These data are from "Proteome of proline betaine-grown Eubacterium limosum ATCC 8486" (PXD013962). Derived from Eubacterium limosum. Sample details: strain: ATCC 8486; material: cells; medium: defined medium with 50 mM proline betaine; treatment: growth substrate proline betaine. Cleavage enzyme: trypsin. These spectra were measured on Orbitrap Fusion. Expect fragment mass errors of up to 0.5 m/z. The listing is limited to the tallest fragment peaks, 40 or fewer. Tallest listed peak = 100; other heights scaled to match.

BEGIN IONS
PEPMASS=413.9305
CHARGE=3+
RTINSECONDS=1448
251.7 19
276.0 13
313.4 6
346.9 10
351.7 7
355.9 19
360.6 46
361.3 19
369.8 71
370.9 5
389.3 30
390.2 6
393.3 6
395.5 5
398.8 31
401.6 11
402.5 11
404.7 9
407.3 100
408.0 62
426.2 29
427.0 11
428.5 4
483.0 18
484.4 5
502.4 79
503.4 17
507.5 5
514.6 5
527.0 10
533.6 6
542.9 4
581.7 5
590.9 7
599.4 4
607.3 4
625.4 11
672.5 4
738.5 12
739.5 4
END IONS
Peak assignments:
- y3 +LTR, 389.3
- y4 +I, 502.4
- y4^2, 251.7
- y6^2 +SI, 351.7
- b6, 625.4
- b6^2, 313.4
- b7 +I, 738.5
- b7^2, 369.8
- b8^2 +I, 426.2
- b9^2 +L, 483.0
- y4-H2O, 484.4
- prec-H2O^3, 408.0
- y3 M+1, 390.2
- y4 M+1, 503.4
- b7 M+1, 739.5
Ranked matches:
1. KVPVNSIILTR [99%]
Modifications: none
Formula: C56H102N16O15
Calculated mass: 1238.7711 Da
Precursor mass error: -1.1 ppm
Share of listed intensity explained: 52%
Bonds covered: 5 of 10
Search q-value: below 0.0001
Protein match: aspartate kinase (B2M23_10335, A0AAC9QUH3)
Location: 27-37
Organism: Eubacterium limosum
Residues the ladder does not order: K1-N5, T10-R11